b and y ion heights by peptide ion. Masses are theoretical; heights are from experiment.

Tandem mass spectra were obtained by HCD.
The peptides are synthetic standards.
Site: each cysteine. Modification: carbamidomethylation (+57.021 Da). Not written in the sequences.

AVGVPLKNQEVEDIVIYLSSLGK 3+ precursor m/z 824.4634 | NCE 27
147.11	3	y1
171.11	22	b2
204.13	14	y2
228.13	51	b3
317.22	7	y3
327.20	82	b4
404.25	25	y4
440.76	2	y8^2
490.29	2	y9^2
491.28	34	y5
518.79	15	b10^2
537.34	5	b6
568.33	10	b11^2
604.37	31	y6
632.85	8	b12^2
690.36	85	b13^2
746.90	40	b14^2
767.43	80	y7
782.93	3	y14^2
796.44	36	b15^2
852.98	11	b16^2
880.51	86	y8
907.54	4	b9
934.51	2	b17^2
968.03	4	y17^2
979.58	75	y9
1024.57	2	y18^2
1036.58	14	b10
1073.09	100	y19^2
1092.67	9	y10
1135.65	5	b11
1151.14	13	y21^2
1207.69	17	y11
1264.69	3	b12
1336.74	17	y12
1379.72	12	b13
1435.80	5	y13
1492.80	4	b14

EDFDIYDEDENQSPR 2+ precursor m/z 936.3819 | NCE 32
175.12	3	y1
245.08	21	b2
272.17	17	y2
359.20	17	y3
392.15	4	b3
487.26	5	y4
507.17	34	b4
601.31	13	y5
620.26	9	b5
730.35	18	y6
783.32	2	b6
845.37	20	y7
974.42	27	y8
1089.44	57	y9
1252.51	100	y10
1365.59	12	y11
1480.62	8	y12

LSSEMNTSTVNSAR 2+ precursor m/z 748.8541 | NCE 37
175.12	31	y1
201.12	24	b2
246.16	12	y2
288.16	3	b3
333.19	18	y3
417.20	5	b4
447.23	34	y4
546.30	27	y5
647.35	33	y6
734.38	83	y7
835.43	77	y8
949.47	100	y9
1080.51	57	y10
1209.55	15	y11
1296.58	21	y12
1383.62	12	y13

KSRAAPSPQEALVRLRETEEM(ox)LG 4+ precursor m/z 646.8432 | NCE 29
189.12	24	y2
306.18	11	b6^2
349.70	44	b7^2
398.23	12	b8^2
462.26	13	b9^2
514.31	11	b5
526.78	8	b10^2
629.66	63	y16^3
698.39	30	b7
707.39	6	b19^3
731.39	11	y12^2
738.38	13	y20^3
750.40	44	b20^3
766.91	19	y13^2
790.41	9	y21^3
799.42	100	b21^3
819.42	12	y22^3
831.43	36	y14^2
895.46	40	y15^2
943.99	38	y16^2

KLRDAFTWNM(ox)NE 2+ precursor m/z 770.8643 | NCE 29
148.06	10	y1
242.19	7	b2
262.10	28	y2
398.29	19	b3
409.14	63	y3
416.74	5	b7^2
509.78	17	b8^2
513.31	43	b4
523.18	54	y4
566.80	68	b9^2
584.35	29	b5
640.32	73	b10^2
697.34	61	b11^2
709.26	18	y5
731.42	100	b6
810.31	13	y6
832.47	66	b7
957.38	3	y7
1018.55	99	b8
1132.59	83	b9
1279.63	19	b10
1299.54	7	y10

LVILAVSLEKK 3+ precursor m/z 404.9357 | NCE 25
147.11	8	y1
213.16	60	b2
275.21	15	y2
326.24	11	b3
387.74	21	y7^2
404.25	6	y3
439.33	4	b4
444.28	43	y8^2
500.82	100	y9^2
510.36	5	b5
517.33	7	y4
550.36	28	y10^2
604.37	42	y5
703.43	27	y6
774.47	97	y7
887.56	43	y8

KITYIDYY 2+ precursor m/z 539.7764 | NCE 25
182.08	100	y1
242.19	4	b2
343.23	9	b3
345.14	31	y2
367.71	3	b6^2
449.24	1	b7^2
460.17	5	y3
506.30	13	b4
573.26	3	y4
619.38	29	b5
734.41	91	b6
736.32	2	y5
897.47	72	b7

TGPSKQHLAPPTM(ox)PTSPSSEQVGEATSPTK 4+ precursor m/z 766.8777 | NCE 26
147.11	3	y1
159.08	2	b2
248.16	2	y2
343.16	1	b4
345.21	21	y3
367.19	1	y7^2
368.69	2	b7^2
395.70	1	y8^2
425.23	4	b8^2
432.25	20	y4
445.23	7	y9^2
454.90	1	b13^3
460.75	17	b9^2
471.26	1	b5
509.26	7	y10^2
509.28	7	b10^2
520.93	3	b15^3
533.29	13	y5
549.94	2	b16^3
557.80	1	b11^2
573.79	1	y11^2
582.29	1	b17^3
599.31	5	b6
604.33	19	y6
608.33	4	b12^2
611.31	2	b18^3
640.32	1	b19^3
660.82	1	y13^2
681.85	46	b13^2
683.33	8	b20^3
709.34	19	y14^2
726.02	5	b21^3
730.37	1	b14^2
733.37	16	y7
736.37	3	b7
752.86	3	y15^2
759.04	7	b22^3
778.05	2	b23^3
780.90	11	b15^2
790.39	100	y8
803.38	1	y16^2
821.06	1	b24^3
824.41	35	b16^2
849.46	3	b8
851.91	3	y17^2
872.94	1	b17^2
889.46	25	y9
916.45	11	b18^2
920.49	21	b9
959.97	6	b19^2
1017.52	8	y10
1024.48	14	y20^2
1024.49	14	b20^2
1073.00	1	y21^2
1088.52	22	b21^2
1138.05	2	b22^2
1146.56	2	y11
1166.57	1	b23^2
1215.65	1	b12
1233.59	2	y24^2
1233.60	2	y12
1320.63	1	y13
1362.68	2	b13
1417.68	6	y14
1504.71	2	y15

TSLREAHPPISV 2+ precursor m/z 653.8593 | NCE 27
205.12	1	y2
398.21	4	b7^2
415.26	6	y4
446.74	7	b8^2
495.26	5	b9^2
512.31	94	y5
551.80	39	b10^2
587.31	3	b5
595.32	12	b11^2
649.37	1	y6
658.35	3	b6
720.40	1	y7
795.41	100	b7
892.46	5	b8

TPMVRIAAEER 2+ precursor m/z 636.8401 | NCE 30
175.12	44	y1
199.11	6	b2
304.16	100	y2
330.15	5	b3
422.74	1	y7^2
429.22	1	b4
472.27	2	y8^2
485.26	2	b9^2
504.24	2	y4
537.79	2	y9^2
549.78	2	b10^2
575.28	8	y5
585.32	7	b5
586.32	11	y10^2
688.36	11	y6
769.44	5	b7
840.48	5	b8
969.52	65	b9
1098.56	23	b10

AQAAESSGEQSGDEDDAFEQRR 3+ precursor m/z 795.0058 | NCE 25
200.10	53	b2
271.14	32	b3
342.18	11	b4
403.72	3	y6^2
459.28	2	y3
471.22	6	b5
558.25	2	b6
583.27	3	y9^2
712.81	3	y12^2
776.83	6	y13^2
806.43	3	y6
841.36	5	y14^2
869.87	25	y15^2
913.38	29	y16^2
921.45	3	y7
956.90	62	y17^2
1021.42	42	y18^2
1056.94	51	y19^2
1092.46	100	y20^2